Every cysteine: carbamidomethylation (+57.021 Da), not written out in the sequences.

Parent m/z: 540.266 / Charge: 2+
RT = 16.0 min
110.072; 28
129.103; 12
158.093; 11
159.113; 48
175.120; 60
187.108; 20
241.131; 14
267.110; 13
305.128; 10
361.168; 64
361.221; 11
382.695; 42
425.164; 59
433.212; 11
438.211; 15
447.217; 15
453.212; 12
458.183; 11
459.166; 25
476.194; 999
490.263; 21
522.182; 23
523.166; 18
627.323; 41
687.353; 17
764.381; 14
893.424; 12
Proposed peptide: SVEHHESVR, secure
Modifications: none
Chemical formula: C44H70N16O16
Theoretical neutral mass: 1078.5156 Da
Intensity explained: 22%
Cleavages seen: 6 of 8
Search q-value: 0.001
Organism: Ectocarpus siliculosus
Neutral mass: 1078.517 Da
Residues the ladder does not order: S1-V2, S7-V8
Fragment annotation: 110.072 immonium H, 158.093 y1-NH3, 159.113 a2, 175.120 y1, 187.108 b2, 361.221 y3, 382.695 y6²⁺, 438.211 y7-H2O²⁺, 447.217 y7²⁺, 453.212 b4, 490.263 y4, 627.323 y5, 764.381 y6, 893.424 y7

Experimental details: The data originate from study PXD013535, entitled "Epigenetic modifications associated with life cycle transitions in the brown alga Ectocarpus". The origin of the sample is Ectocarpus siliculosus. Histones acid-extracted from isolated nuclei, TCA-precipitated, separated on 14% SDS-PAGE; bands excised and digested with trypsin/LysC (or chymotrypsin, ArgC, elastase); nanoLC-MS/MS on Q Exactive HF-X or TripleTOF 6600, Mascot search. Sample details: strain: Ec32; material: histones from isolated nuclei; extract: acid-extracted histones, SDS-PAGE gel band, protease digest. Cleavage enzyme: trypsin. The mass spectrometer used was Q Exactive HF-X, with HCD as the fragmentation method.